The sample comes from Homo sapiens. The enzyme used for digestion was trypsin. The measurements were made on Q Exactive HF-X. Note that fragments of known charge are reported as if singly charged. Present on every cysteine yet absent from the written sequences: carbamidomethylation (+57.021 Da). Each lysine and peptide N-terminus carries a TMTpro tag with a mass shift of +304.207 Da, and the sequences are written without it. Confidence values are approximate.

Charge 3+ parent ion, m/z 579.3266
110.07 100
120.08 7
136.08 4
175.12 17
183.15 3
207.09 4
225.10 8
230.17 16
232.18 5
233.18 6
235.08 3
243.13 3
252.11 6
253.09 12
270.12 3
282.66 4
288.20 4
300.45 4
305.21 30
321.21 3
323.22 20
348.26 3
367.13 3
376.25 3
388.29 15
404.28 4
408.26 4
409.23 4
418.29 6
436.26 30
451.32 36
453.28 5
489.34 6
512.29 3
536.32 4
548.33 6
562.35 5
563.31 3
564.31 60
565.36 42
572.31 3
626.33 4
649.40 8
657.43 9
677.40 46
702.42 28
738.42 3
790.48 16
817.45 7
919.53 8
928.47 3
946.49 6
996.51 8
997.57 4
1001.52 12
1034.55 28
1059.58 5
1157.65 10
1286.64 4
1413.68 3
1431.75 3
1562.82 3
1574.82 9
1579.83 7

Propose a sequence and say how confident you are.
* MQILEDHNK (confidence 99%)

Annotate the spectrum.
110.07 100 immonium H
120.08 7 ?
136.08 4 ?
175.12 17 ?
183.15 3 ?
207.09 4 ?
225.10 8 internal DH-CO
230.17 16 ?
232.18 5 ?
233.18 6 ?
235.08 3 ?
243.13 3 internal LE
252.11 6 internal HN
253.09 12 internal DH
270.12 3 ?
282.66 4 ?
288.20 4 ?
300.45 4 ?
305.21 30 whole tag
321.21 3 ?
323.22 20 ?
348.26 3 ?
367.13 3 internal DHN
376.25 3 ?
388.29 15 ?
404.28 4 ?
408.26 4 a1
409.23 4 y4++
418.29 6 ?
436.26 30 b1
451.32 36 y1
453.28 5 ?
489.34 6 ?
512.29 3 ?
536.32 4 a2
548.33 6 y2-NH3
562.35 5 ?
563.31 3 ?
564.31 60 b2
565.36 42 y2
572.31 3 ?
626.33 4 ?
649.40 8 a3
657.43 9 ?
677.40 46 b3
702.42 28 y3
738.42 3 ?
790.48 16 b4
817.45 7 y4
919.53 8 b5
928.47 3 y5-H2O
946.49 6 y5
996.51 8 ?
997.57 4 ?
1001.52 12 ?
1034.55 28 b6
1059.58 5 y6
1157.65 10 ?
1286.64 4 ?
1413.68 3 ?
1431.75 3 ?
1562.82 3 ?
1574.82 9 ?
1579.83 7 ?

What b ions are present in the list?
b1, b2, b3, b4, b5 and b6.